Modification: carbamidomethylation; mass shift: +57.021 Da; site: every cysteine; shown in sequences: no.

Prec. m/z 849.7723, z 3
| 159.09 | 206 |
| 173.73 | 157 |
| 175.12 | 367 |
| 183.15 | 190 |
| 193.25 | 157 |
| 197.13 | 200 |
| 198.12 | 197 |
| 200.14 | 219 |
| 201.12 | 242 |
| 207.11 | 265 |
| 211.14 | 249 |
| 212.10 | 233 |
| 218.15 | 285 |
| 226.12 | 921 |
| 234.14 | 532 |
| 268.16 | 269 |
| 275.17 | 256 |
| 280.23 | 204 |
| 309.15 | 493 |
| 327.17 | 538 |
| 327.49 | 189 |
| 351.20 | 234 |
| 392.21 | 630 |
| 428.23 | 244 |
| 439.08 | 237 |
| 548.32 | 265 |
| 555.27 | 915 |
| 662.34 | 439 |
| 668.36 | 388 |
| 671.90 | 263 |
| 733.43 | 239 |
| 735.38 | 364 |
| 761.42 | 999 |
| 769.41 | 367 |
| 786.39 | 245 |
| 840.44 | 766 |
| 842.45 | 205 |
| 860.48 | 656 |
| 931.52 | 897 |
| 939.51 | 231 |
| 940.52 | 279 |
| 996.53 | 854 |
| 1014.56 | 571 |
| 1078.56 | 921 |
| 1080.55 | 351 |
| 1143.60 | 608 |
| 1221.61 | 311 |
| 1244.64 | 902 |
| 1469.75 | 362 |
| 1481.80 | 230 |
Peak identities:
m/z 234.14: y2 +SK
m/z 392.21: y4 +SA
m/z 555.27: y5 +Y
m/z 668.36: y6 +I
m/z 769.41: y7 +T
m/z 840.44: y8 +A
m/z 939.51: y9 +V
m/z 996.53: y10 +G
m/z 1143.60: y11 +F
m/z 1244.64: y12 +T
m/z 1469.75: y14 +PQ
m/z 735.38: y14 2+
m/z 662.34: b6
m/z 761.42: b7 +V
m/z 860.48: b8 +V
m/z 931.52: b9 +A
m/z 1078.56: b10 +M(+15.99)
m/z 1014.56: b10-CH4SO
m/z 733.43: a7
m/z 198.12: int(PQ-CO)
m/z 226.12: int(PQ)
m/z 309.15: int(PQT-H2O)
m/z 327.17: int(PQT)
Candidate: KTGFIDVVAM(+15.99)PQTFGVATIYSASK
Est. probability: 99%
Runners-up: n/a
Modified residues: oxidation on M10
Molecular formula: C116H183N27O35S
Monoisotopic mass: 2546.3091 Da
Precursor mass error: -5.5 ppm
Backbone bonds with an ion: 15 of 23
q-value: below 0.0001
Source protein: Demethylmenaquinone methyltransferase (menG, A5FJX1)
Species: Flavobacterium johnsoniae
Residues the ladder does not order: K1-D6, P11-Q12, S21-A22, S23-K24

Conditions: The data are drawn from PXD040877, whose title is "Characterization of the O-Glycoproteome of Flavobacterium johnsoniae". Material from Flavobacterium johnsoniae UW101 was analysed. Conditions of this sample: strain: UW101; material: soluble fraction; extract: SDS-PAGE gel bands, trypsin digest. The sample was digested using trypsin. Note that the instrument was Orbitrap Fusion Lumos.